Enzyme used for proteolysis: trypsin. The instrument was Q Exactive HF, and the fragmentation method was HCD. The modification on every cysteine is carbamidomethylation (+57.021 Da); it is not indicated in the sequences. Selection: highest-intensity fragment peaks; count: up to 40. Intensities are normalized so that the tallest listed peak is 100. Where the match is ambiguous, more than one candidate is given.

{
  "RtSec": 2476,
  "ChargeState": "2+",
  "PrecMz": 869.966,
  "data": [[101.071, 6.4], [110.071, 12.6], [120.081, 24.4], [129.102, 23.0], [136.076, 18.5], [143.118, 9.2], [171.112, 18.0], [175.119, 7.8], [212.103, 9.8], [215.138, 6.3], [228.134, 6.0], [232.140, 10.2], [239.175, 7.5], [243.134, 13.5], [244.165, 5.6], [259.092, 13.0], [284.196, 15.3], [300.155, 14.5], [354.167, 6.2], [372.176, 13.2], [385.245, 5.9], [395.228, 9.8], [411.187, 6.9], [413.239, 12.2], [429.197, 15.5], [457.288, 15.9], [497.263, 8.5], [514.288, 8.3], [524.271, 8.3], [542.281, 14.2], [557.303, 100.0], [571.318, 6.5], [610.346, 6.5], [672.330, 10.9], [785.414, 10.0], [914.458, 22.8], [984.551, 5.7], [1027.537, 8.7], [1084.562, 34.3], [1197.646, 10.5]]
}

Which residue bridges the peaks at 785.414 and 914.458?
The residue matching the gap of 129.044 is glutamate (E), residue mass 129.043.

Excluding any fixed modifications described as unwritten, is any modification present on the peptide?
Yes (succinylation on K13).

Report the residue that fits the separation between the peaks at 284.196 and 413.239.
The gap equals 129.043 and corresponds to glutamate (E), which has a residue mass of 129.043.

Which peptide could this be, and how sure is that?
LGLEELGIELDPK(succ)GR [90%]

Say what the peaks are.
- y1 +R, 175.12
- y2 +G, 232.14
- y4 +PK(succ), 557.30
- y5 +D, 672.33
- y6 +L, 785.41
- y7 +E, 914.46
- y8 +I, 1027.54
- y9 +G, 1084.56
- y10 +L, 1197.65
- b2 +LG, 171.11
- b3 +L, 284.20
- b4 +E, 413.24
- b5 +E, 542.28
- b4-H2O, 395.23
- b5-H2O, 524.27
- a2, 143.12
- a4, 385.25
- a5, 514.29
- int. LE-CO, 215.14
- int. LE, 243.13
- int. EE, 259.09
- int. GLE, 300.16
- int. LEE-H2O, 354.17
- int. LEE, 372.18
- int. GLEE, 429.20

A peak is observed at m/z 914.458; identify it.
m/z 914.458 corresponds to y7, i.e. the last 7 residues (ELDPKGR), charge 1+.

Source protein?
Dihydrolipoyl dehydrogenase, mitochondrial (Dld, O08749), residues 322 to 336.